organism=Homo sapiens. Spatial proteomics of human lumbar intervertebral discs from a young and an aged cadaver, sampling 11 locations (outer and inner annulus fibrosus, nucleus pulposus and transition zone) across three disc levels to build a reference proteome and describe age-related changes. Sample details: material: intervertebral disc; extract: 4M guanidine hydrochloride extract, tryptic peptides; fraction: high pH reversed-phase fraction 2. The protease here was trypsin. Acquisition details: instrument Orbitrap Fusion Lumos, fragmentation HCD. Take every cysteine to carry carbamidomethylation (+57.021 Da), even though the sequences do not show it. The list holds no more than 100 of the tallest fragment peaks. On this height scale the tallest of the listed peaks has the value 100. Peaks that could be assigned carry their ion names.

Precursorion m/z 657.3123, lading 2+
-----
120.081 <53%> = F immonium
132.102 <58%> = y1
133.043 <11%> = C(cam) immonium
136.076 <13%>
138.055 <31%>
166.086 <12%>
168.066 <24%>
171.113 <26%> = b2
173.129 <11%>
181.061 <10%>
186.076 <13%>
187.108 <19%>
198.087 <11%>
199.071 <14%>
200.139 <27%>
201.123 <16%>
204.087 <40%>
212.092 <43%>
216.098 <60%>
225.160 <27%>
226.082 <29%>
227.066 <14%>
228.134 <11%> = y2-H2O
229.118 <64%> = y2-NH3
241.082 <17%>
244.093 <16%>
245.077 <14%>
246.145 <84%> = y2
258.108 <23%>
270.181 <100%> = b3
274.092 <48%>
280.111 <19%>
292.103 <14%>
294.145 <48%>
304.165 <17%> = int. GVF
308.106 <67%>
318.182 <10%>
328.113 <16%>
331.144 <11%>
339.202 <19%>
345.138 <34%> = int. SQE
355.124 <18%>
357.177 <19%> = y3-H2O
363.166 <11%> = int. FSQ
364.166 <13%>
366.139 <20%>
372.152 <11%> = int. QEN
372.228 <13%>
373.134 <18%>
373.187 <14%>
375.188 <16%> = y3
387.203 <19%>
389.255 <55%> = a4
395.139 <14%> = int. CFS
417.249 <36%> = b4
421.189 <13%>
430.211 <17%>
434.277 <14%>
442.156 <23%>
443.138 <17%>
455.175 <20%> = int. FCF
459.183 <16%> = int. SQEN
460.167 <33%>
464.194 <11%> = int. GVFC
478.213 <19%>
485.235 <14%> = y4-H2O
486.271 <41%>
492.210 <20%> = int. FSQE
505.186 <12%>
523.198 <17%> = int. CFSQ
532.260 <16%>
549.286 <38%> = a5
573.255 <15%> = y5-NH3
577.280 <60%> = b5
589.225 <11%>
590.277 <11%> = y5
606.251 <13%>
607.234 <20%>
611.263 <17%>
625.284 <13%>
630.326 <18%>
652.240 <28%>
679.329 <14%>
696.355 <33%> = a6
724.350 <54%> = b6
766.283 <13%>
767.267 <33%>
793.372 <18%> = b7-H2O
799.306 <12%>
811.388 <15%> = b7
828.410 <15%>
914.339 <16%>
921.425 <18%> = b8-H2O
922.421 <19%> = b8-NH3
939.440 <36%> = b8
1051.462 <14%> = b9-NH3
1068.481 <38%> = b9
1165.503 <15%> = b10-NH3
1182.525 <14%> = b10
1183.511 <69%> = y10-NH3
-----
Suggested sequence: LGVFCFSQENI
Confidence: 0.99
Next best: none
Chemical formula: C59H88N14O18S
Precursor mass error: -1.6 ppm
Intensity explained: 48%
Bond coverage: 9 of 10
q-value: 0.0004
Precursor neutral mass: 1312.610 Da
Specificity: one end was not made by the enzyme
Stretches of unproven order: L1-G2